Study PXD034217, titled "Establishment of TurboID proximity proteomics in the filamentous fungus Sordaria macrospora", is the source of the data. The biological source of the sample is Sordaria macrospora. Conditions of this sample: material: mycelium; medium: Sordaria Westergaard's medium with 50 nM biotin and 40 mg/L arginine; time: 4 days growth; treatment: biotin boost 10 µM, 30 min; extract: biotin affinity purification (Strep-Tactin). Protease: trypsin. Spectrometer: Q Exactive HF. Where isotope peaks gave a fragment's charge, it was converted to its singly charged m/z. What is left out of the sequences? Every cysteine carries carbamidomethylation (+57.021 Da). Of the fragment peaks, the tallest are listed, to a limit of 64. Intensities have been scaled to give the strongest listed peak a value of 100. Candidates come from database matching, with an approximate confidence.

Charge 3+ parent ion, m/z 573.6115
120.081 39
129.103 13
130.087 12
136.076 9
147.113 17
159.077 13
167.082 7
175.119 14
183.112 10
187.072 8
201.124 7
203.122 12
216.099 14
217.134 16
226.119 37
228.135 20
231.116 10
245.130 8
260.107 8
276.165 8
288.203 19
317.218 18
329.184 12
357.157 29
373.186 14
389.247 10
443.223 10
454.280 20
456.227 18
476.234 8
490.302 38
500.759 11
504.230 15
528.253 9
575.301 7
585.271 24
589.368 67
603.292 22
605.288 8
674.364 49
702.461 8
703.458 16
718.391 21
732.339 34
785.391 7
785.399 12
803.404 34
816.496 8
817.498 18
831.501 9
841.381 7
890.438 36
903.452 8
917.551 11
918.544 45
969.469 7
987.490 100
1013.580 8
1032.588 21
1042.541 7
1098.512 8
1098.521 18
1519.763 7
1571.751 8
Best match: FPQMVEPSEGYHGLK, secure, 99%
Formula: C78H115N19O23S; Theoretical neutral mass: 1717.8134 Da; Explained intensity: 58%; Backbone bonds with an ion: 12 of 14; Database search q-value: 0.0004; Protein: O-acetylhomoserine aminocarboxypropyltransferase (SMACR_02379, A0A8S8ZSU4); Residues the ladder does not order: G10-Y11, G13-L14
Peak labels: 147.11 is y1, 317.22 is y3, 454.28 is y4, 674.36 is y6, 803.40 is y7, 890.44 is y8, 987.49 is y9, 1571.75 is y14, 245.13 is b2, 373.19 is b3, 504.23 is b4, 603.29 is b5, 732.34 is b6, 129.10 is y1-H2O, 130.09 is y1-NH3, 785.39 is y7-H2O, 969.47 is y9-H2O, 1098.52 is y10-H2O, 217.13 is a2, 476.23 is a4, 575.30 is a5, 159.08 is int(EG-CO), 187.07 is int(EG), 203.12 is int(MV-CO), 226.12 is int(PQ), 231.12 is int(MV), 260.11 is int(QM), 357.16 is int(PQM), 456.23 is int(PQMV), 585.27 is int(PQMVE), 120.08 is immonium F, 136.08 is immonium Y